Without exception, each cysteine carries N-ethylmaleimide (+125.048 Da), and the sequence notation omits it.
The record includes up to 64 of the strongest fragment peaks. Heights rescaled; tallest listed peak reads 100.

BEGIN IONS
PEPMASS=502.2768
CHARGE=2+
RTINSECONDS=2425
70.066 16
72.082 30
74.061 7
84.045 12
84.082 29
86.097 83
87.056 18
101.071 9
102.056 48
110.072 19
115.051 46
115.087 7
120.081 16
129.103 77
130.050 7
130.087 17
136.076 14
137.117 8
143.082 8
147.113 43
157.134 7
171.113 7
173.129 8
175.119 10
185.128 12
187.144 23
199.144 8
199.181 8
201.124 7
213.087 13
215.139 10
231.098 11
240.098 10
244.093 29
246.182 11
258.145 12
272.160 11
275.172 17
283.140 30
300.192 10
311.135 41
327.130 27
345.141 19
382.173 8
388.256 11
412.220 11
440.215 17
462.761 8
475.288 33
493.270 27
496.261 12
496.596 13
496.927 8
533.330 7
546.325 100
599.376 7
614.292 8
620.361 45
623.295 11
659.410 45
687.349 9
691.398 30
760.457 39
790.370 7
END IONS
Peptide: GGETIASLQK [99%]
Modified residues: none; Molecular formula: C42H74N12O16; Calculated monoisotopic mass: 1002.5346 Da; Precursor error: +4.5 ppm; Matched intensity: 66%; Cleavages seen: 8 of 9; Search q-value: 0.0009; Precursor neutral mass: 1002.539 Da; Order not shown by the fragments: none
Fragment annotation: 147.113 (y1), 275.172 (y2), 388.256 (y3), 475.288 (y4), 546.325 (y5), 659.410 (y6), 760.457 (y7), 115.051 (b2), 244.093 (b3), 345.141 (b4), 129.103 (y1-H2O), 130.087 (y1-NH3), 258.145 (y2-NH3), 327.130 (b4-H2O), 440.215 (b5-H2O), 87.056 (a2), 493.270 (parent-H2O++), 157.134 (int. IA-CO), 173.129 (int. SL-CO), 185.128 (int. IA), 187.144 (int. TI-CO), 201.124 (int. SL), 213.087 (int. ET-H2O), 215.139 (int. TI), 231.098 (int. ET), 272.160 (int. IAS), 74.061 (imm. T), 84.045 (imm. E-H2O), 84.082 (imm. K-NH3), 86.097 (imm. L/I), 101.071 (imm. Q), 102.056 (imm. E)

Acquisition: The material is from Drosophila melanogaster. Sample conditions: strain: S2R+; material: cells; silac mix: Hakai knockdown (heavy) vs lacZ control knockdown (light), forward. Proteins were digested with trypsin. The spectra come from Q Exactive Plus, and fragmentation was by HCD.